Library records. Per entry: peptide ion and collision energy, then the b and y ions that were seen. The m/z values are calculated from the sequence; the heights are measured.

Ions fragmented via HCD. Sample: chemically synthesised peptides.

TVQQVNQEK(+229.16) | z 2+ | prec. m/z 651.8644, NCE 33
201.123 10 b2+
329.182 9 b3+
376.276 30 y1+
457.241 10 b4+
505.318 36 y2+
633.377 29 y3+
747.420 100 y4+
846.488 44 y5+
974.547 26 y6+
1102.605 9 y7+

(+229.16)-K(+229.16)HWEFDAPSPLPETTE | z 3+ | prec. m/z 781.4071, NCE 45
148.060 11 y1+
249.108 14 y2+
294.218 2 b1++
350.156 2 y3+
362.747 17 b2++
455.787 12 b3++
520.308 28 b4++
576.251 4 y5+
587.428 12 b1+
593.842 9 b5++
651.356 100 b6++
686.874 23 b7++
724.487 7 b2+
735.401 4 b8++
778.917 2 b9++
910.566 2 b3+
1039.609 2 b4+
1186.677 1 b5+
1301.704 5 b6+

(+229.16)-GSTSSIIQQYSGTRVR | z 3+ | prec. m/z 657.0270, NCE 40
175.119 39 y1+
215.648 2 y3++
274.187 6 y2+
287.192 3 b1+
338.198 2 y6++
374.224 5 b2+
419.730 3 y7++
475.271 11 b3+
547.789 5 y9++
562.303 18 b4+
588.358 4 y5+
604.331 5 y10++
649.335 100 b5+
675.390 9 y6+
704.389 3 y12++
762.419 69 b6+
798.429 2 y14++
838.453 10 y7+
848.447 5 b14++
875.504 23 b7+
897.981 5 b15++
966.512 8 y8+
1003.562 8 b8+
1094.570 9 y9+
1207.654 5 y10+

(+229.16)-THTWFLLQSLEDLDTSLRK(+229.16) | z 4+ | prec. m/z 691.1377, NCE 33
285.166 5 b3++
376.276 7 y1+
378.206 28 b4++
417.274 20 y5++
451.740 77 b5++
468.277 6 b2+
474.787 3 y6++
508.282 65 b6++
531.329 18 y7++
564.824 15 b7++
569.324 15 b3+
588.843 18 y8++
628.853 11 b8++
653.364 46 y9++
672.369 6 b9++
709.906 33 y10++
753.422 100 y11++
755.404 10 b4+
817.452 71 y12++
833.541 4 y5+
873.994 39 y13++
902.472 16 b5+
930.536 16 y14++
1004.070 9 y15++
1015.556 10 b6+
1128.640 4 b7+

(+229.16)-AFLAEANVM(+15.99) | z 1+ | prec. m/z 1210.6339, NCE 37
166.053 3 y1+
265.122 3 y2+
301.207 54 b1+
448.276 100 b2+
561.360 90 b3+
632.397 69 b4+
761.440 78 b5+
832.477 36 b6+
946.520 26 b7+
1045.588 3 b8+

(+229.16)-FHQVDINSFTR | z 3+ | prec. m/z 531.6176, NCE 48
175.119 28 y1+
257.652 16 b2++
276.167 7 y2+
321.682 16 b3++
377.239 100 b1+
423.235 4 y3+
428.729 4 b5++
510.267 8 y4+
514.298 53 b2+
624.310 9 y5+
642.356 5 b3+
737.394 6 y6+
852.421 4 y7+
856.451 1 b5+

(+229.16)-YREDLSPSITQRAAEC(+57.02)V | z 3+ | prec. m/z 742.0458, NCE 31
278.117 12 y2+
397.206 100 b4++
497.264 25 b6++
589.306 12 b8++
645.848 12 b9++
934.441 12 y8+

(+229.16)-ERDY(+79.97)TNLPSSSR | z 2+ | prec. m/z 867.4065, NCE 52
175.119 100 y1+
262.151 28 y2+
349.183 19 y3+
359.213 52 b1+
436.215 9 y4+
533.268 40 y5+
544.734 23 b6++
630.341 14 b3+
646.352 9 y6+
760.395 6 y7+
861.442 3 y8+
1088.461 4 b6+

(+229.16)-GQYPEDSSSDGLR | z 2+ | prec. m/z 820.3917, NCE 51
175.119 100 y1+
287.192 80 b1+
345.224 84 y3+
415.250 82 b2+
460.251 3 y4+
547.283 2 y5+
578.314 34 b3+
634.315 2 y6+
721.348 10 y7+
804.409 3 b5+
836.374 1 y8+
919.436 5 b6+

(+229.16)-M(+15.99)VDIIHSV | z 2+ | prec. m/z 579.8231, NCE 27
205.118 7 y2+
342.177 43 y3+
377.206 1 b1+
455.261 4 y4+
476.274 1 b2+
477.768 100 b6++
521.284 60 b7++
568.345 7 y5+
591.301 16 b3+
704.385 20 b4+
817.469 70 b5+
954.528 4 b6+

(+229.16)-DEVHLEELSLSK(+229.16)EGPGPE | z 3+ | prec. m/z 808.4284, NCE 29
148.060 5 y1+
245.113 32 y2+
302.135 8 y3+
345.197 10 b1+
355.687 46 b4++
399.187 37 y4+
412.229 21 b5++
456.209 24 y5+
474.240 11 b2+
476.750 50 b6++
541.272 100 b7++
571.816 5 y9++
573.308 22 b3+
585.251 8 y6+
597.814 33 b8++
641.330 24 b9++
710.367 16 b4+
741.388 8 b11++
823.451 9 b5+
920.017 21 b12++
942.509 10 y7+
984.538 34 b13++
1013.049 44 b14++
1029.541 34 y8+
1090.086 14 b16++
1142.625 17 y9+
1229.657 23 y10+

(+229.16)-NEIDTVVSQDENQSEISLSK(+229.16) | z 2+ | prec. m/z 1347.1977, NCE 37
344.213 24 b1+
376.276 37 y1+
463.308 50 y2+
473.256 65 b2+
576.392 18 y3+
586.340 27 b3+
663.424 47 y4+
701.367 100 b4+
776.508 19 y5+
802.414 56 b5+
901.483 51 b6+
905.551 11 y6+
992.583 13 y7+
1000.551 37 b7+
1087.583 9 b8+
1120.641 8 y8+
1234.684 8 y9+
1330.669 13 b10+
1363.727 10 y10+

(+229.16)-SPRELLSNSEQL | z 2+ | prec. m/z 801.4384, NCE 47
132.102 40 y1+
260.160 7 y2+
317.202 100 b1+
463.287 12 b6++
506.803 20 b7++
563.825 43 b8++
570.356 15 b3+
607.341 13 b9++
671.862 10 b10++
699.399 12 b4+
812.483 12 b5+
925.567 7 b6+
1126.642 12 b8+
1213.674 3 b9+
1285.675 7 y11+
1342.716 5 b10+

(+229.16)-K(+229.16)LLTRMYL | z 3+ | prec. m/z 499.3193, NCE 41
132.102 18 y1+
294.218 48 b1++
295.165 30 y2+
350.760 100 b2++
407.302 82 b3++
457.826 77 b4++
582.307 9 y4+
587.428 11 b1+
683.354 30 y5+
700.512 7 b2+
796.439 34 y6+
909.523 27 y7+
914.644 7 b4+